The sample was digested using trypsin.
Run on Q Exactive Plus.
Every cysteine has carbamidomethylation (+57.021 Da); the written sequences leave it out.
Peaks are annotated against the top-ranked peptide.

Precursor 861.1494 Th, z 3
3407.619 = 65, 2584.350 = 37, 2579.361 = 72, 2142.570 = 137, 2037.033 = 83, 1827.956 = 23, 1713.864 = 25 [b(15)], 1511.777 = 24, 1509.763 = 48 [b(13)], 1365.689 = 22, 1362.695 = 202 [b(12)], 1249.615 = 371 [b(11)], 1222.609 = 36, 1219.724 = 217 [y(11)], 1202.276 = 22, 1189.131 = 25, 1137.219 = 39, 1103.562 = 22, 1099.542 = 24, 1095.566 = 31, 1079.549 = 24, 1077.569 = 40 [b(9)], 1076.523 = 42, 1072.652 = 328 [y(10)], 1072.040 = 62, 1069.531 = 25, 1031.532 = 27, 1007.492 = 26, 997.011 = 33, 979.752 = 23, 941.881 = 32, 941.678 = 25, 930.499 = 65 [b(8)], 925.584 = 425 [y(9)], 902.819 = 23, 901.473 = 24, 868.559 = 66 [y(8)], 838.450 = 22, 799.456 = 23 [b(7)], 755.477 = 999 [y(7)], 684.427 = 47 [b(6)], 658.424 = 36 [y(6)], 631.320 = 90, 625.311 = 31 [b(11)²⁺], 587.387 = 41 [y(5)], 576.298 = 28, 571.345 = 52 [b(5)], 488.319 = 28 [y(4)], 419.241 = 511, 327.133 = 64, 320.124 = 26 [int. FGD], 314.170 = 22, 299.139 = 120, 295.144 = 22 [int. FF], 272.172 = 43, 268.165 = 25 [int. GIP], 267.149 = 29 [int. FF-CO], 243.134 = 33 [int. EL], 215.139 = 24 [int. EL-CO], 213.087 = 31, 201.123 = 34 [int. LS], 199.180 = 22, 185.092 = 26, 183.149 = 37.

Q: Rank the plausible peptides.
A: KSELILDMFGDIFFGIPAVLLSR
Confidence: almost certain, 99%

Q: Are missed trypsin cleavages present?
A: Cleavage did not occur after K1; the total is 1.

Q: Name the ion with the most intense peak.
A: The peak at m/z 755.477 comes from y(7), that is, the last 7 residues (PAVLLSR), charge 1+.

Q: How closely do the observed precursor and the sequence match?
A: Theoretical m/z 861.1415; mass error +9.2 ppm.